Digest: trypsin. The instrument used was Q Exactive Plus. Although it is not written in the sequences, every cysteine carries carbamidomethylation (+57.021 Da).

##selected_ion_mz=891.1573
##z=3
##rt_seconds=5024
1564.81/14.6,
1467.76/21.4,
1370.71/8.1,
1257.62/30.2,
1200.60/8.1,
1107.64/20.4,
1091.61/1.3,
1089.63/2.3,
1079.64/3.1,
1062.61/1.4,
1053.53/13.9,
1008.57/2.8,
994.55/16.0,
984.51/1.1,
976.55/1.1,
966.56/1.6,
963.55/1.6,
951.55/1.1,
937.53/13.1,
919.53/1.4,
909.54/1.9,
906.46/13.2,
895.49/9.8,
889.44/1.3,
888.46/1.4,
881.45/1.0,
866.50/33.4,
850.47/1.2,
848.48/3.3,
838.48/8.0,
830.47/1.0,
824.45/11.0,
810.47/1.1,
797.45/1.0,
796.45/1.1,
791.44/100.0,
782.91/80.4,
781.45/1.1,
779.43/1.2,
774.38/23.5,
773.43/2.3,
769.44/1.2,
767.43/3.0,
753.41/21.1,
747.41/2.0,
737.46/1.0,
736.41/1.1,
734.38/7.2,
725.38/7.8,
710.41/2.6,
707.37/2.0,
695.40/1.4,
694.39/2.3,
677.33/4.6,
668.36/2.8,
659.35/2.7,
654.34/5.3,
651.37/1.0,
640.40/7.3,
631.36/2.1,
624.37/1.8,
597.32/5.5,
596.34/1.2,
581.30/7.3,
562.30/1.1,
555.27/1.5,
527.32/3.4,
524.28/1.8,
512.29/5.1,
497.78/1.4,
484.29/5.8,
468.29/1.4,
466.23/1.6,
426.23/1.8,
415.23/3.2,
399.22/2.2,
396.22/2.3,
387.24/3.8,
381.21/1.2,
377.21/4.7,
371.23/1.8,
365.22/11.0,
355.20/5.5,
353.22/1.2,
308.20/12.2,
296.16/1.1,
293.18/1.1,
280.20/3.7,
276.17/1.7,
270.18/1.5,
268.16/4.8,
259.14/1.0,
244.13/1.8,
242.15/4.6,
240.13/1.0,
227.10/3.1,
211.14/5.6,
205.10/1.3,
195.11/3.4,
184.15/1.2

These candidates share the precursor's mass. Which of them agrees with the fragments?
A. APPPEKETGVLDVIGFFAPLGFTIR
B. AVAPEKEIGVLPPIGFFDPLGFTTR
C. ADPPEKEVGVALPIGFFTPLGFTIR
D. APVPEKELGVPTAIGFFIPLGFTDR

Choice B (AVAPEKEIGVLPPIGFFDPLGFTTR). b and y ions matched: 0 for A, 24 for B, 0 for C and 2 for D.

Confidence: 99%
Fragment assignments: 195.11 -> int PP, 205.10 -> int GF, 211.14 -> int LP, 227.10 -> int PE, 242.15 -> b3, 259.14 -> y2-NH3, 268.16 -> int VAP, 270.18 -> int IGV, 276.17 -> y2, 308.20 -> int LPP, 353.22 -> int KEI-H2O, 355.20 -> int PEK, 365.22 -> int PPIG, 371.23 -> int KEI, 377.21 -> y3, 396.22 -> y7(2+), 399.22 -> int EIGV, 415.23 -> int PIGF, 426.23 -> int APEK, 497.78 -> b10(2+), 512.29 -> int PPIGF, 524.28 -> y4, 562.30 -> int PIGFF, 581.30 -> y5, 596.34 -> b6, 597.32 -> int PEKEI, 651.37 -> b13(2+), 654.34 -> int PEKEIG, 659.35 -> int PPIGFF, 677.33 -> int PIGFFD, 694.39 -> y6, 707.37 -> b7-H2O, 725.38 -> b7, 734.38 -> y13(2+), 773.43 -> y7-H2O, 782.91 -> y14(2+), 791.44 -> y7, 888.46 -> y8-H2O, 889.44 -> y8-NH3, 895.49 -> b9, 906.46 -> y8, 966.56 -> a10, 976.55 -> b10-H2O, 994.55 -> b10, 1053.53 -> y9, 1079.64 -> a11, 1089.63 -> b11-H2O, 1107.64 -> b11, 1200.60 -> y10, 1257.62 -> y11, 1370.71 -> y12, 1467.76 -> y13, 1564.81 -> y14